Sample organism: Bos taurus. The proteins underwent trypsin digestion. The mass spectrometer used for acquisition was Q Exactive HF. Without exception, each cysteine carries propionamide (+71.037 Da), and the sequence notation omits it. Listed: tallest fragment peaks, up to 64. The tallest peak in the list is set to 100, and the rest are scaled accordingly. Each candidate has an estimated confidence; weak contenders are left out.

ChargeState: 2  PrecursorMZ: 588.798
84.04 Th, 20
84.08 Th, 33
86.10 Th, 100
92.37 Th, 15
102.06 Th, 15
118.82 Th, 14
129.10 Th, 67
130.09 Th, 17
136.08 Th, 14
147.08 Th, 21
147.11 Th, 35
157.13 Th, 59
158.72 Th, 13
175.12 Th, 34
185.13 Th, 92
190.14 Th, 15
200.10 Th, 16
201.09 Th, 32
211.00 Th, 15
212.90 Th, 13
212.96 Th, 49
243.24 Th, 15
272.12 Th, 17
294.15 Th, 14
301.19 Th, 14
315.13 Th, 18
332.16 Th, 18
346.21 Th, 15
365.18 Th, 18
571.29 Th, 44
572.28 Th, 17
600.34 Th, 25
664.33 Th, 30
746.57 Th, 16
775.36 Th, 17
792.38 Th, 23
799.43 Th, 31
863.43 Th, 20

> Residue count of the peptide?
Residues: 11.

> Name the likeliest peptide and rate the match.
LAEAQGEIAM(ox)K (prob. 0.99)

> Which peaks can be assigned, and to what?
84.04: immonium E-H2O | 84.08: immonium K-NH3 | 86.10: immonium L/I | 102.06: immonium E | 129.10: y1-H2O | 130.09: y1-NH3 | 147.11: y1 | 157.13: a2 | 185.13: b2 | 201.09: internal AE | 272.12: internal AEA | 294.15: y2 | 315.13: internal QGE | 332.16: internal IAM(ox) | 365.18: y3 | 600.34: y6-CH4SO | 664.33: y6 | 775.36: y7-NH3 | 792.38: y7 | 799.43: y8-CH4SO | 863.43: y8

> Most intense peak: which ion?
The peak at m/z 86.10 is immonium L/I: the immonium ion of leucine or isoleucine.